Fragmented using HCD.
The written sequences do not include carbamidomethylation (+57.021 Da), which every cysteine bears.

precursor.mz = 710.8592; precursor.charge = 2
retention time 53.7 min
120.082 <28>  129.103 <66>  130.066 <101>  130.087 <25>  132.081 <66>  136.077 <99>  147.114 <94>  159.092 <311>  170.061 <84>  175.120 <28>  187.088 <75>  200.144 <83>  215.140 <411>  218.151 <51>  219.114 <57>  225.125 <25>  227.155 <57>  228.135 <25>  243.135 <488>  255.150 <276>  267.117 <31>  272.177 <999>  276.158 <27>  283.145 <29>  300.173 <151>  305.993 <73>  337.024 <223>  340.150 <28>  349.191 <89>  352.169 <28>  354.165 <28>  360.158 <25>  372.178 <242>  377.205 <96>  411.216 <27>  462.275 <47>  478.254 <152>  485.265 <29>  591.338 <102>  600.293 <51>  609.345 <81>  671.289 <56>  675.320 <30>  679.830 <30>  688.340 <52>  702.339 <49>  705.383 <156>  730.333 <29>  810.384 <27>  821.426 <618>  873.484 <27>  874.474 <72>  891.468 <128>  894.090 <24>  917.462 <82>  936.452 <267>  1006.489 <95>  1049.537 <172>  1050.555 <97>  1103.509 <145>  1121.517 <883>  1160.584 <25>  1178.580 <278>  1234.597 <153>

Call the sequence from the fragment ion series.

The precursor, m/z 710.8592 with charge state 2+, has neutral mass 1419.704 Da.

The y-ion series, read from the C-terminus, with a start of 19.018 (water plus a proton):
y1 147.114: +128.096 = K
y2 218.151: +71.037 = A
y3 349.191: +131.040 = M
y4 462.275: +113.084 = L/I
y5 609.345: +147.070 = F
y7 821.426: +212.081 = possibly D + P (order not shown)
y8 936.452: +115.026 = D
y9 1049.537: +113.085 = L/I
y10 1178.580: +129.043 = E
From the final y ion to the whole peptide (MH+): 242.13 = possibly E + L/I, or K + N (order not shown)

Series: b; read from: N-terminus; start: a proton (1.007):
b2 243.135: +242.128 = possibly E + L/I, or K + N (order not shown)
b3 372.178: +129.043 = E
b4 485.265: +113.087 = L/I
b5 600.293: +115.028 = D

From these steps alone: <gap 242.128>ELD<gap 212.081>FLMAK. L = Leu or Ile.

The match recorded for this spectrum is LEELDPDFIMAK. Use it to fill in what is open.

The gap of 242.128 is LE, calculated 242.127.
The gap of 212.081 is PD, calculated 212.080.
Peptide mass: 1419.696 Da (calculated).

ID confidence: confident
Ion assignments: F immonium = 120.08; y(1)-H2O = 129.10; y(1)-NH3 = 130.09; y(1) = 147.11; a(2) = 215.14; y(2) = 218.15; b(2)-H2O = 225.13; b(2) = 243.14; y(3) = 349.19; b(3)-H2O = 354.17; internal-PDF = 360.16; b(3) = 372.18; y(7)(2+) = 411.22; y(4) = 462.28; b(4) = 485.27; b(5) = 600.29; y(5) = 609.35; internal-PDFIMA = 675.32; p-NH3(2+) = 702.34; y(7) = 821.43; y(8) = 936.45; y(9) = 1049.54; y(10) = 1178.58